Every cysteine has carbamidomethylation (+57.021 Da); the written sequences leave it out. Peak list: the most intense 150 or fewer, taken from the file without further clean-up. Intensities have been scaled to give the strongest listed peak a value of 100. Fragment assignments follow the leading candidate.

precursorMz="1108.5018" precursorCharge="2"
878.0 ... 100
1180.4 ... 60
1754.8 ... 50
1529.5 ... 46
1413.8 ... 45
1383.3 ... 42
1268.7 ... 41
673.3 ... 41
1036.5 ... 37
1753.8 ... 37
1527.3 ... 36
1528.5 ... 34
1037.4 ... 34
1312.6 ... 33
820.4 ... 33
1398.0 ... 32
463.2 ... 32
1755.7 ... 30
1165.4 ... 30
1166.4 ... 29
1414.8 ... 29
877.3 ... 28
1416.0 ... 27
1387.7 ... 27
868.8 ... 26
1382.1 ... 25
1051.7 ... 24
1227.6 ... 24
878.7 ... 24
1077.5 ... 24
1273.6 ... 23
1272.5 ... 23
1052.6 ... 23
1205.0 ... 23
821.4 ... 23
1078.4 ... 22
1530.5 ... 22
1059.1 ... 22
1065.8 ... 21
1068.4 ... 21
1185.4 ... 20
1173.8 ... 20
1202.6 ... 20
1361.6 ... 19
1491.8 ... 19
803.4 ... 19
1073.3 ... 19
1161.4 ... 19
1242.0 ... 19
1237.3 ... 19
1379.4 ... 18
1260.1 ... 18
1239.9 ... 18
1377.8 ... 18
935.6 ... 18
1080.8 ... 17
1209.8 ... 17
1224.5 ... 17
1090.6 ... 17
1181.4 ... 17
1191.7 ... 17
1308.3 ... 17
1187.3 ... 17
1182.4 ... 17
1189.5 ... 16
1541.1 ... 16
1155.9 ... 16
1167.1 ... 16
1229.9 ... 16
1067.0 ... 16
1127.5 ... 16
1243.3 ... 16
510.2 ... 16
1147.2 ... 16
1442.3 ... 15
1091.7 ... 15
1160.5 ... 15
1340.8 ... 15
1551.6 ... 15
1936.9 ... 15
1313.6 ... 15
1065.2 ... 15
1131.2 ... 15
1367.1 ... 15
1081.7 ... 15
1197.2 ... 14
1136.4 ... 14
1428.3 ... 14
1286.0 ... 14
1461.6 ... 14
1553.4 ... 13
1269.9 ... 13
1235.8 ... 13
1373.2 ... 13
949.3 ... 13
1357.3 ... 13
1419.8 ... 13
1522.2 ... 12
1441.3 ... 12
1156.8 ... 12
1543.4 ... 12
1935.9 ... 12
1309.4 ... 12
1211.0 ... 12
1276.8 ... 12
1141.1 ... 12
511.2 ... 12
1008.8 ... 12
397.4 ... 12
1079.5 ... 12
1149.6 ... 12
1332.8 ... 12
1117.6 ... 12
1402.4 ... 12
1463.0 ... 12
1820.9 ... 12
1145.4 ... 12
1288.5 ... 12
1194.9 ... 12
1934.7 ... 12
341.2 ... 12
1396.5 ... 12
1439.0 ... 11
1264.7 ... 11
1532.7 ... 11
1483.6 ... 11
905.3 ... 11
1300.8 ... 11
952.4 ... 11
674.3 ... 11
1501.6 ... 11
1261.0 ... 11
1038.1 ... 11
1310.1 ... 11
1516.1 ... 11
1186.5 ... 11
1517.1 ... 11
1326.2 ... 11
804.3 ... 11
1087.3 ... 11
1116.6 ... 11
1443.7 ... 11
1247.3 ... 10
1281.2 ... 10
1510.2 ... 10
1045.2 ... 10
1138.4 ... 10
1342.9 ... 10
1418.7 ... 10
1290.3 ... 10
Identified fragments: y3 +DEK[Label:13C(6)] = 397.4, y4 +L = 510.2, y5 +Y = 673.3, y6 +F = 820.4, y7 +E = 949.3, y8 +S = 1036.5, y9 +E = 1165.4, y10 +F = 1312.6, y11 +T = 1413.8, y14 +PQD = 1753.8, b4 = 463.2, b7 +PQD = 803.4, b10 +TFE = 1180.4, b12 +SE = 1396.5, b16 = 1934.7, y5 13C = 674.3, b7 13C = 804.3, b10 13C = 1181.4, y10 13C = 1313.6, y11 13C = 1414.8, y14 13C = 1754.8, b16 13C = 1935.9
Putative IDs:
* ISFDPQDTFESEFYLDEK[Label:13C(6)]: 99%
Modifications: a heavy SILAC label on K18
Calculated monoisotopic mass: 2214.9940 Da
Intensity explained: 20%
Bond coverage: 11 of 17
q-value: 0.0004

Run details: Taxonomy: Mus musculus. Conditions of this sample: treatment: pulsed SILAC heavy lysine diet. The digest was prepared with trypsin. These are CID spectra. Fragment tolerance: 0.5 m/z.